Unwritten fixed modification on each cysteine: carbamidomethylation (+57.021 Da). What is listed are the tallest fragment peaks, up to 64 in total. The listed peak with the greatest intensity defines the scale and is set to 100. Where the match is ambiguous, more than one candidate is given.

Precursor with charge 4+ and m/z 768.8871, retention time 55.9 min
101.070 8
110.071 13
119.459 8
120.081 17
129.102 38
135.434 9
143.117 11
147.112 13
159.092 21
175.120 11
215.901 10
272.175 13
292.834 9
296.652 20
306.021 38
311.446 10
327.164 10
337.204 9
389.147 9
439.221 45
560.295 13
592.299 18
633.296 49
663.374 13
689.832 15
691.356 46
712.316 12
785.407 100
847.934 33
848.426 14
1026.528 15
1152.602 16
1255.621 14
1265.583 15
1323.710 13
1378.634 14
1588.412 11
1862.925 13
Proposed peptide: NRPSHVWLCDLPAASLNDQLPQHTFR (fairly high)
Mods: only the fixed ones; Molecular formula: C135H206N42O39S; Calculated monoisotopic mass: 3071.5148 Da; Backbone bonds with an ion: 9 of 25; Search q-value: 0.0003; From protein: Geranylgeranyl transferase type-2 subunit alpha (RABGGTA, Q92696); Measured neutral mass: 3071.519 Da
Fragment matches:
m/z 101.070: imm. Q
m/z 110.071: imm. H
m/z 120.081: imm. F
m/z 159.092: imm. W
m/z 175.120: y1
m/z 296.652: b5^2
m/z 327.164: int PAAS
m/z 389.147: int LCD
m/z 439.221: b7^2
m/z 560.295: y4
m/z 592.299: b5
m/z 633.296: b10^2
m/z 663.374: a6
m/z 689.832: b11^2
m/z 691.356: b6
m/z 785.407: y6
m/z 847.934: y15^2
m/z 1255.621: y10
m/z 1265.583: b10

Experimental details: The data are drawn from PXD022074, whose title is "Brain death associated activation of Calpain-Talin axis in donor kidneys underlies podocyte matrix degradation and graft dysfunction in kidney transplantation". The biological source of the sample is Homo sapiens. Experimental condition: run type: fraction series; material: kidney cortex biopsy, pooled; fraction: gel slice 12. Proteolysis: trypsin. Measured on Q Exactive HF.